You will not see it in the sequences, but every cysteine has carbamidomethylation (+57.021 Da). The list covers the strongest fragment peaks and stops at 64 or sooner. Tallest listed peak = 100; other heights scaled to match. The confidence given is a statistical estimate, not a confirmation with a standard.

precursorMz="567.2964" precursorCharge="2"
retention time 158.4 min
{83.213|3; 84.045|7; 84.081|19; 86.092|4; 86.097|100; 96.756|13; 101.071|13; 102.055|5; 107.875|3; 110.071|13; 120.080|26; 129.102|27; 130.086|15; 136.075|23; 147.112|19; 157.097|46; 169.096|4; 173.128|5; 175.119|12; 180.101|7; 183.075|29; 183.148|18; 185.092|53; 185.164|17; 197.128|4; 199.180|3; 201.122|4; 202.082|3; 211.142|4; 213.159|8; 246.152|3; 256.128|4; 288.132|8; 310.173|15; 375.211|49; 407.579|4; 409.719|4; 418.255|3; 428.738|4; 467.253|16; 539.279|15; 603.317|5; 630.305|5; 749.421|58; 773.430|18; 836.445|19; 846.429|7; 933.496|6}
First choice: (ac)-SAPSPITQYK, near certain
Molecular formula: C51H80N12O17; Matched intensity: 76%; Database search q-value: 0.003; Protein: Calpain catalytic domain-containing protein (TRIADDRAFT_21543, B3RNL8)
Fragment annotation:
ion	m/z
imm. Q-NH3	84.045
imm. K-NH3	84.081
imm. L/I	86.097
imm. Q	101.071
a1	102.055
y1-H2O	129.102
y1-NH3	130.086
imm. Y	136.075
y1	147.112
int PS-CO	157.097
int AP	169.096
b2-H2O	183.075
int PI-CO	183.148
int PS	185.092
int PI	211.142
int APS	256.128
y2	310.173
y6 2+	375.211
y7-H2O 2+	409.719
y8 2+	467.253
y4	539.279
y6	749.421
y7	836.445
y8	933.496

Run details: The sample material stems from Trichoplax sp. H2. Conditions of this sample: material: whole animals. Digestion was done with trypsin. Acquired on Q Exactive with HCD.